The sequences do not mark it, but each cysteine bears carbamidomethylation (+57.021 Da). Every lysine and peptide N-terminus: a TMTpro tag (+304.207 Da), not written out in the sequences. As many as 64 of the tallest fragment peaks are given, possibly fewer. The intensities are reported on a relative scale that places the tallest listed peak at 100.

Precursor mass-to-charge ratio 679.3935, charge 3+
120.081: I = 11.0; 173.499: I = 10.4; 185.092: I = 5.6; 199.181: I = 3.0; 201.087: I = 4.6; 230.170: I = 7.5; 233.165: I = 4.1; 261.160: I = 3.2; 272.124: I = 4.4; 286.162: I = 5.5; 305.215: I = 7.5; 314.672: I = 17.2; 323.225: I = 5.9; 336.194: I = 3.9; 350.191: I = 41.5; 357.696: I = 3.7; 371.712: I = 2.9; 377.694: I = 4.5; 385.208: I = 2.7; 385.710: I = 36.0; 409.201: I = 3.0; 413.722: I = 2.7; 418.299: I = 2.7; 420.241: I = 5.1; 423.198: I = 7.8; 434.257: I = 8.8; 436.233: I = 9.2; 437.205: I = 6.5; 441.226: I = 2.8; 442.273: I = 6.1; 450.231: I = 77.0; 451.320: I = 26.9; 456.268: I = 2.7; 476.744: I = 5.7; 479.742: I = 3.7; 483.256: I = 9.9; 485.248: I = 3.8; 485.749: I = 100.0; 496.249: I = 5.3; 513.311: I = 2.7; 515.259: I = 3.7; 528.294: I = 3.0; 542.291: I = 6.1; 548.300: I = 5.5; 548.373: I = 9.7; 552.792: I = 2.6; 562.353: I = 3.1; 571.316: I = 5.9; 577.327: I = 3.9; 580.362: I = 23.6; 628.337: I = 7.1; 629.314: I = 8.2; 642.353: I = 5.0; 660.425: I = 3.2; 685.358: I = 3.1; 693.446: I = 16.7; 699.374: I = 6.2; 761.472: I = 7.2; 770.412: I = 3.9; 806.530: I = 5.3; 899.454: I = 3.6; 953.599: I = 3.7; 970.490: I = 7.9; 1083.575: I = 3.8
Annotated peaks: 451.320 (y1 +K), 580.362 (y2 +E), 693.446 (y3 +L), 806.530 (y4 +L), 953.599 (y5 +F), 442.273 (b1 +H), 513.311 (b2 +A), 628.337 (b3 +D), 314.672 (b3++), 699.374 (b4 +A), 350.191 (b4++), 770.412 (b5 +A), 385.710 (b5++), 899.454 (b6 +E), 450.231 (b6++), 970.490 (b7 +A), 485.749 (b7++), 1083.575 (b8 +L), 542.291 (b8++), 562.353 (y2-H2O), 441.226 (b6-H2O++), 476.744 (b7-H2O++), 201.087 (int AE), 233.165 (int LF-CO), 261.160 (int LF), 272.124 (int AAE), 385.208 (int AEAL), 120.081 (F immonium), 305.215 (whole tag)
Match: HADAAEALFLLEK, secure, 99%
Chemical formula: C81[13C]14H152N18[15N]4O26; Monoisotopic mass: 2035.1599 Da; Precursor error: -0.6 ppm; Bond coverage: 12 of 12; Protein match: Protein tyrosine phosphatase domain-containing protein 1 (Ptpdc1, A6J6Y8); Location: 711-723; Organism: Rattus norvegicus; Measured neutral mass: 2035.159 Da; Stretches of unproven order: none

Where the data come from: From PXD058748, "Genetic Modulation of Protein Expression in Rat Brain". The sample is from Rattus norvegicus. Proteins were digested with trypsin. The mass spectrometer used was Orbitrap Fusion, with HCD as the fragmentation method.